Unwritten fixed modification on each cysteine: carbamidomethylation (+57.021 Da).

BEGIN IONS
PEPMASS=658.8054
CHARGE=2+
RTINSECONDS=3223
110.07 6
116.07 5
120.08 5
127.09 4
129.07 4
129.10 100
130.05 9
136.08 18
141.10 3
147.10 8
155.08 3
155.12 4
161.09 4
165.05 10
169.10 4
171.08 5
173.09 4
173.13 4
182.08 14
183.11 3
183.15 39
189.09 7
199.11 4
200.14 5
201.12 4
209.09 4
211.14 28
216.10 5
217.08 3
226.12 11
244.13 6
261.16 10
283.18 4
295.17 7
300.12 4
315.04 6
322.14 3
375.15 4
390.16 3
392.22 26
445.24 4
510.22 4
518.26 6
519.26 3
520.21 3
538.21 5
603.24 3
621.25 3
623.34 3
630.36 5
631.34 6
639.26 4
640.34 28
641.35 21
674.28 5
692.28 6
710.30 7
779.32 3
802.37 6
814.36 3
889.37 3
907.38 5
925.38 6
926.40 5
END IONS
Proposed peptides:
* TSEGYTASQPLY | 0.99
Modifications: none
Molecular formula: C58H85N13O22
Calculated mass: 1315.5932 Da
Matched intensity: 26%
Bonds covered: 8 of 11
Protein match: Caprin-1 (CAPRIN1, Q14444)
Precursor neutral mass: 1315.596 Da
Residues the ladder does not order: T1-S2, E3-G4, S8-Q9
Fragment annotation: immonium Y (136.08) | a2 (161.09) | b2-H2O (171.08) | y1 (182.08) | b2 (189.09) | y2 (295.17) | b3-H2O (300.12) | int. GYT (322.14) | b4 (375.15) | y3 (392.22) | a5 (510.22) | b5-H2O (520.21) | b5 (538.21) | b6-H2O (621.25) | b6 (639.26) | b7-H2O (692.28) | b7 (710.30) | b8-H2O (779.32) | b9-H2O (907.38) | b9 (925.38)

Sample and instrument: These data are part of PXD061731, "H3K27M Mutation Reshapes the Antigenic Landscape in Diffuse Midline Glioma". Species: Homo sapiens. No enzymatic digestion preceded the measurement of these peptides. MS/MS on Orbitrap Exploris 480, fragmentation by HCD.